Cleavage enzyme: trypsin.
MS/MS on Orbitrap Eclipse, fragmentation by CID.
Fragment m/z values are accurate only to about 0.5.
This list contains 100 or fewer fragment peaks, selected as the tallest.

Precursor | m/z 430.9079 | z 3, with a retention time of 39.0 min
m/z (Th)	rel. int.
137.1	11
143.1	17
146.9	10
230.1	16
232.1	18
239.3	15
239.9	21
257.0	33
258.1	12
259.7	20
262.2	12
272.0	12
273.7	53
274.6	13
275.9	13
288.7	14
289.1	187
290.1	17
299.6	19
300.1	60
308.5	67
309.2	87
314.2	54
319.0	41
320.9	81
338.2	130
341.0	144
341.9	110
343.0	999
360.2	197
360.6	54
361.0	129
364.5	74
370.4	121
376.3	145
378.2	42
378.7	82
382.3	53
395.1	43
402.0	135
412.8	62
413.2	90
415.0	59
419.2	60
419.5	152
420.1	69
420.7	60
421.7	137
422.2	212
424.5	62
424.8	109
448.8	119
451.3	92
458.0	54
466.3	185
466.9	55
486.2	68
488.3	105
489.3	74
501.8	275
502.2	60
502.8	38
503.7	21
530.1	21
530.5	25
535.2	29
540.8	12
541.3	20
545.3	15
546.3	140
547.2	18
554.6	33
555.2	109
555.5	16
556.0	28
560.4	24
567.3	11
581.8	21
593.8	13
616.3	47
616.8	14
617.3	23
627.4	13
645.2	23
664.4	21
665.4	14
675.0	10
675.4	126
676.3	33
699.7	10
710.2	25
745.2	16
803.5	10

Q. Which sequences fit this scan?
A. [+304.2071]-AGLEQQAGGR [0.99]

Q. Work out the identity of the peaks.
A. 289.1 y3; 338.2 b4++; 360.2 y4; 376.3 b1; 466.3 b6++; 488.3 y5; 501.8 b7++; 546.3 b3; 547.2 b3 iso1; 616.3 y6; 675.4 b4; 676.3 b4 iso1

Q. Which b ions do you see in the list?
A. b1, b3, b4, b6 and b7.